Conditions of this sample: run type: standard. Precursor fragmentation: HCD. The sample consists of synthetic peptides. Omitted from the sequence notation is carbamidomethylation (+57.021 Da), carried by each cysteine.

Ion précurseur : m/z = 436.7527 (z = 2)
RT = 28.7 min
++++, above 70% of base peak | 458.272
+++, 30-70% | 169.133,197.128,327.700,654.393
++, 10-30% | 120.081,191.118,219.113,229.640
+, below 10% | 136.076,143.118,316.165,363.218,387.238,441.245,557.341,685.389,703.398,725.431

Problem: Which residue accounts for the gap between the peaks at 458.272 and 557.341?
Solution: Taking the difference yields 99.069, in agreement with valine (V), residue mass 99.068.

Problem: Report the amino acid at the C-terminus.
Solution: R = arginine.

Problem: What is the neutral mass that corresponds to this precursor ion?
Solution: From (m/z − 1.00728) × 2 we get 871.491 Da.

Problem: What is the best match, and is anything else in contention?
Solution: FAPVPVSR (98%)

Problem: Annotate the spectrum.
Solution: y_4 at 458.27, y_4²⁺ at 229.64, y_5 at 557.34, y_6 at 654.39, y_6²⁺ at 327.70, y_7 at 725.43, y_7²⁺ at 363.22, b_2 at 219.11, b_3 at 316.17, y_4-NH3 at 441.25, a_2 at 191.12, int. PV-CO at 169.13, int. PV at 197.13, immonium F at 120.08

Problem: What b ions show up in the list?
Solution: b2 and b3.